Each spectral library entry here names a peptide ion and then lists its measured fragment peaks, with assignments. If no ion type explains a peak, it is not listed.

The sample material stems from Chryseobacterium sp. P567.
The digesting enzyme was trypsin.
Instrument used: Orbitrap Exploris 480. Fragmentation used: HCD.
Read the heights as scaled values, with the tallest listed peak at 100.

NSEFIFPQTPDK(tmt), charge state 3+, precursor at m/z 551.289
• 120.081, 55 <imm(F)>
• 174.087, 14 <a2>
• 185.056, 6 <b2-NH3>
• 230.170, 29 <tag ion>
• 294.681, 46 <y3 2+>
• 309.156, 4 <int. PQT-H2O>
• 313.114, 8 <b3-H2O>
• 314.098, 4 <b3-NH3>
• 327.166, 16 <int. PQT>
• 331.125, 19 <b3>
• 336.199, 8 <y4-H2O 2+>
• 346.139, 5 <int. SEF-H2O>
• 364.150, 7 <int. SEF>
• 373.187, 4 <int. FPQ>
• 376.276, 68 <y1>
• 448.755, 11 <y6-H2O 2+>
• 457.761, 4 <y6 2+>
• 460.184, 4 <b4-H2O>
• 461.167, 5 <b4-NH3>
• 478.193, 16 <b4>
• 491.302, 32 <y2>
• 522.291, 5 <y7-H2O 2+>
• 531.290, 4 <y7 2+>
• 588.355, 100 <y3>
• 591.278, 5 <b5>
• 671.391, 5 <y4-H2O>
• 689.402, 23 <y4>
• 721.320, 5 <b6-NH3>
• 896.503, 8 <y6-H2O>
• 914.512, 6 <y6>
ID confidence: 99%

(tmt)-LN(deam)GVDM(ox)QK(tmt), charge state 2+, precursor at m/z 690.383
• 230.170, 27 <tag ion>
• 315.260, 7 <a1>
• 343.254, 12 <b1>
• 376.276, 8 <y1>
• 458.281, 56 <b2>
• 487.309, 1 <a3>
• 504.335, 3 <y2>
• 515.302, 3 <b3>
• 586.375, 3 <a4>
• 587.373, 12 <y3-CH4SO>
• 614.373, 2 <b4>
• 651.369, 4 <y3>
• 658.385, 100 <parent-CH4SO 2+>
• 681.379, 3 <parent-H2O 2+>
• 701.407, 3 <a5>
• 702.402, 4 <y4-CH4SO>
• 729.397, 9 <b5>
• 766.391, 1 <y4>
• 801.469, 1 <y5-CH4SO>
• 858.487, 33 <y6-CH4SO>
• 922.484, 7 <y6>
• 973.513, 10 <y7-CH4SO>
• 1037.510, 3 <y7>
ID confidence: 99%